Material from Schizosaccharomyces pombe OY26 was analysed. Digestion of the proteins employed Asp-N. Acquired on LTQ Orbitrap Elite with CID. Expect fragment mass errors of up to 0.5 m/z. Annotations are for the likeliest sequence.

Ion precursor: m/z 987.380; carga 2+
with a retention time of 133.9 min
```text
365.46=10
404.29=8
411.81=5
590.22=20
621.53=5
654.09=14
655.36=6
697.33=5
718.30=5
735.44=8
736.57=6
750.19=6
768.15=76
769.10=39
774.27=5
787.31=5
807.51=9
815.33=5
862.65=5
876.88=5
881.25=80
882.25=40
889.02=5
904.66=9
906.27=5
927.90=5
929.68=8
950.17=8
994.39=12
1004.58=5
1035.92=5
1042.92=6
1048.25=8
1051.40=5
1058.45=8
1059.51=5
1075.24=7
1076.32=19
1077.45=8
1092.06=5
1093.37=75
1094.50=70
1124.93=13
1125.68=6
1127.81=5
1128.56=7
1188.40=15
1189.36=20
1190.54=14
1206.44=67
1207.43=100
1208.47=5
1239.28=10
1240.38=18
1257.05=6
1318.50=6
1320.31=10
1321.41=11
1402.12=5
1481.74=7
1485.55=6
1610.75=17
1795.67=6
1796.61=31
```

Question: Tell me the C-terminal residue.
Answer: C (cysteine).

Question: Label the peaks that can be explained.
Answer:
| m/z | ion |
|---|---|
| 654.09 | y4 |
| 750.19 | y5-H2O |
| 768.15 | y5 |
| 769.10 | y5 isotope |
| 881.25 | y6 |
| 882.25 | y6 isotope |
| 994.39 | y7 |
| 1075.24 | b9-H2O |
| 1076.32 | b9-NH3 |
| 1077.45 | b9-NH3 isotope |
| 1093.37 | b9 |
| 1188.40 | b10-H2O |
| 1189.36 | b10-NH3 |
| 1190.54 | b10-NH3 isotope |
| 1206.44 | b10 |
| 1239.28 | y9 |
| 1485.55 | y11 |
| 1795.67 | b14 |

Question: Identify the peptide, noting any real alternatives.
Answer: {"DFPEDMNMIINC(+57.02)EWC(+57.02)": "confident, 99%"}

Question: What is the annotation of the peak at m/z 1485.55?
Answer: Ion y11 is the peak at m/z 1485.55: the last 11 residues (DMNMIINCEWC), charge 1+.

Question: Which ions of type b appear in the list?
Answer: b9, b10 and b14.

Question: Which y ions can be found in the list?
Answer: y4, y5, y6, y7, y9 and y11.

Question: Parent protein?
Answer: Hexokinase-1 (hxk1, Q09756), residues 257 to 271.